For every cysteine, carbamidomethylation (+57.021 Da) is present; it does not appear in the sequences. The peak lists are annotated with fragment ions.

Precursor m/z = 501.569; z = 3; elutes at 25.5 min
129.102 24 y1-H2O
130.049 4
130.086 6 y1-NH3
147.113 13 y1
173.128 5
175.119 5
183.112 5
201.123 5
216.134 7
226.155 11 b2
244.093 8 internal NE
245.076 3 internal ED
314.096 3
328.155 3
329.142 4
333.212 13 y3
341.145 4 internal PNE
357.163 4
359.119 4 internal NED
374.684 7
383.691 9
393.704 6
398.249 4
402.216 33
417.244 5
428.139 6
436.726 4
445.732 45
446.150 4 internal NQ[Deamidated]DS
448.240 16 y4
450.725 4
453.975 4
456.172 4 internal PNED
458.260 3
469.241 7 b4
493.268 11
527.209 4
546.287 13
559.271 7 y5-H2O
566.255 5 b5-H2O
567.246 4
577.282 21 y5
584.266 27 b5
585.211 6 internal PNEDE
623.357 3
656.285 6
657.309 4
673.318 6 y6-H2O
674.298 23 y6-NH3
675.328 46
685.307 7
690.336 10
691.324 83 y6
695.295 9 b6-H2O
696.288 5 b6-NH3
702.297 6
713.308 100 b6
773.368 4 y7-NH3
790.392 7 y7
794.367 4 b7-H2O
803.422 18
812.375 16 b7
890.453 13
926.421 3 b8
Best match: KPNEDEVNQ[Deamidated]DSVK (99%)
PTMs: deamidation on Q9; Elemental formula: C61H99N17O27; Calculated monoisotopic mass: 1501.6896 Da; Share of listed intensity explained: 58%; Bonds covered: 9 of 12; Neutral mass: 1501.685 Da; Residues the ladder does not order: K1-P2, N3-E4, S11-V12

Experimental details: The specimen is from Homo sapiens. The protease used was trypsin. Fragmentation was done with HCD.